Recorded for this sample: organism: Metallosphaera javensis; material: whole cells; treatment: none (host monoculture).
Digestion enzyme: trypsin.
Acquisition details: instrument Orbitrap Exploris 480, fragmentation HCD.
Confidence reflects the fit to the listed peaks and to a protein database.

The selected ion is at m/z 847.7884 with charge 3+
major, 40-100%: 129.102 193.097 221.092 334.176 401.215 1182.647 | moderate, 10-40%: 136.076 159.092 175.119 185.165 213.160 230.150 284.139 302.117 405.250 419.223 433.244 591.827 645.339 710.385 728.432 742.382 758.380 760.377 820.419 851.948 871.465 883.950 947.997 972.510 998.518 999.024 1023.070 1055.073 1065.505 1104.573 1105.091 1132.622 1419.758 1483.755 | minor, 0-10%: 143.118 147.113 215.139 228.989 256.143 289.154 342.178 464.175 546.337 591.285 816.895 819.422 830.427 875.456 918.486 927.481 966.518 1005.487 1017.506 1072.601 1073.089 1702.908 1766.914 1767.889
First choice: GYLVITKPWPGM(+15.99)PLTINKDPER [very strong]
Matched intensity: 70%
Bonds covered: 13 of 21
Neutral mass: 2540.343 Da
Labelled peaks:
immonium Y: 136.076
immonium W: 159.092
y1: 175.119
internal-LV-CO: 185.165
a2: 193.097
internal-LV: 213.160
internal-IT: 215.139
b2: 221.092
internal-TK: 230.150
internal-PW-CO: 256.143
internal-PW: 284.139
internal-PGM(+15.99): 302.117
b3: 334.176
y3: 401.215
a4: 405.250
b4: 433.244
y10++: 591.827
y13-CH4SO++: 710.385
y13++: 742.382
y6: 758.380
y15-CH4SO++: 851.948
y7: 871.465
y15++: 883.950
y16++: 947.997
y17-CH4SO++: 966.518
y8: 972.510
y17++: 998.518
y17++ isotope: 999.024
y10: 1182.647
y13-CH4SO: 1419.758
y13: 1483.755